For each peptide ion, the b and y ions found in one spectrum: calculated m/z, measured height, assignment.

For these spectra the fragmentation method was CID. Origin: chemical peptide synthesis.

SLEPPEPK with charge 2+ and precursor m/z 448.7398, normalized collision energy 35
147.113	1	y1
201.123	46	b2
244.166	12	y2
284.160	2	y5++
330.166	44	b3
348.682	19	y6++
373.208	1	y3
405.224	1	y7++
427.219	1	b4
470.261	2	y4
567.314	100	y5
653.314	6	b6
696.356	88	y6
750.367	2	b7

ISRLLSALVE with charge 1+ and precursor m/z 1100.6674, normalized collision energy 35
357.224	6	b3
360.213	1	y3
470.309	4	b4
583.393	5	b5
670.425	5	b6
741.462	12	b7
854.546	56	b8
900.551	10	y8
953.614	100	b9
987.583	5	y9

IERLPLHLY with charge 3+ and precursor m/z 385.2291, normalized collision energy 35
182.081	22	y1
243.134	16	b2
256.663	5	b4++
295.165	12	y2
305.190	5	b5++
321.684	8	y5++
361.732	8	b6++
378.226	1	y6++
399.235	3	b3
430.261	25	b7++
432.224	2	y3
456.277	19	y7++
486.803	31	b8++
512.319	9	b4
520.798	100	y8++
545.308	3	y4
642.361	7	y5
722.456	1	b6

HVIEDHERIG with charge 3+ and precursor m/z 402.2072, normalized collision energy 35
175.613	5	b3++
189.123	1	y2
237.135	33	b2
237.637	3	y4++
306.167	100	y5++
345.224	15	y3
350.219	11	b3
363.680	70	y6++
366.177	19	b6++
428.201	5	y7++
430.698	4	b7++
474.267	46	y4
479.261	22	b4
484.743	61	y8++
508.749	7	b8++
534.278	41	y9++
594.288	23	b5
611.326	7	y5
726.353	6	y6
855.396	5	y7

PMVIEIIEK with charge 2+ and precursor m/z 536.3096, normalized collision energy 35
229.101	29	b2
276.155	3	y2
328.169	18	b3
389.239	5	y3
441.253	5	b4
502.324	9	y4
570.296	5	b5
631.366	20	y5
683.380	7	b6
744.450	52	y6
796.464	3	b7
843.519	100	y7
925.506	4	b8
974.559	19	y8

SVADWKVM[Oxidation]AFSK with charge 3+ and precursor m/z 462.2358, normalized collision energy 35
187.108	7	b2
506.768	6	y8++
564.281	4	y9++
599.800	100	y10++